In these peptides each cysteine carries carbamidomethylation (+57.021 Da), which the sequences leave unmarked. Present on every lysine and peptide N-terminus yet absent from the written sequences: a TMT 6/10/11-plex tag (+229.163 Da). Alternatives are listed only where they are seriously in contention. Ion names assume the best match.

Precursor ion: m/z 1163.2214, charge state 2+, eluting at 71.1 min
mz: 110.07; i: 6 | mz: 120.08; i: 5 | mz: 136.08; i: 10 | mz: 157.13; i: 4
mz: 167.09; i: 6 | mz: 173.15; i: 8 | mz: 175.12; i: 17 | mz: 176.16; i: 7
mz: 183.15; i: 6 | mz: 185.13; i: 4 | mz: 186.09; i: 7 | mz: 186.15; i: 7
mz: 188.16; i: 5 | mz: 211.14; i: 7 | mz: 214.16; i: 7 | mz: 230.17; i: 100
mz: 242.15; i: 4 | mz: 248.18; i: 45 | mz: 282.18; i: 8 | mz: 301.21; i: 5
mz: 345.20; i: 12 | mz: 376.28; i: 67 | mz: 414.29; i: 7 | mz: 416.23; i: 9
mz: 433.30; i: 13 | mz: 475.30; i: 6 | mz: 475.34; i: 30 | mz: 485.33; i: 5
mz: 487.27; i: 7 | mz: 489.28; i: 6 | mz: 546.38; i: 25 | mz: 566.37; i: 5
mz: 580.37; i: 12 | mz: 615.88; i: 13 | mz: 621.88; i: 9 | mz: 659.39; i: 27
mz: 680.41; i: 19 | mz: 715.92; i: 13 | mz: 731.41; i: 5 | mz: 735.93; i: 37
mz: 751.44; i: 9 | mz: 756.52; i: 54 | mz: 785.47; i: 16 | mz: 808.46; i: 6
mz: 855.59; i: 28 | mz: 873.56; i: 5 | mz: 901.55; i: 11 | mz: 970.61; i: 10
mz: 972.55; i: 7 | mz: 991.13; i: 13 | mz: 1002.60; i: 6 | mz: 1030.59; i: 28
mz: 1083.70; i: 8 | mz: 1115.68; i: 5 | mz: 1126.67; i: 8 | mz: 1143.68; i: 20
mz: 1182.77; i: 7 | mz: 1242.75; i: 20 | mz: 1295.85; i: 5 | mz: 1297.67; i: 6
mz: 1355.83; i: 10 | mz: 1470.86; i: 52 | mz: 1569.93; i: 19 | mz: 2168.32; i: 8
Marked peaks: y1 376.28 | y2 475.34 | y3 546.38 | y5 756.52 | y6 855.59 | y7 970.61 | y8 1083.70 | y9 1182.77 | y10 1295.85 | y15++ 991.13 | b1 345.20 | b2 416.23 | b3 487.27 | b5 901.55 | b6 1030.59 | b7 1143.68 | b8 1242.75 | b8++ 621.88 | b9 1355.83 | b10 1470.86 | b10++ 735.93 | b11 1569.93 | b11++ 785.47 | a5 873.56 | a6 1002.60 | a7 1115.68 | LA-CO internal 157.13 | PL-CO internal 183.15 | LA internal 185.13 | PL internal 211.14 | PLA internal 282.18 | cleaved tag 230.17
Match: DAAGKEIVIDVPLAVK, confident
Calculated monoisotopic mass: 2324.4288 Da
Share of listed intensity explained: 67%
Backbone bonds with an ion: 13 of 15
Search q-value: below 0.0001
Protein match: Photosystem I reaction center subunit III (psaF, P31083)
Residues: 111-126
Organism: Synechococcus sp.
Order taken from the database: G4-K5, P12-L13

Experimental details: Taxon: Synechococcus elongatus PCC 7942 = FACHB-805. The sample: strain: PCC 7942. For digestion, trypsin was used. Spectra from Q Exactive HF.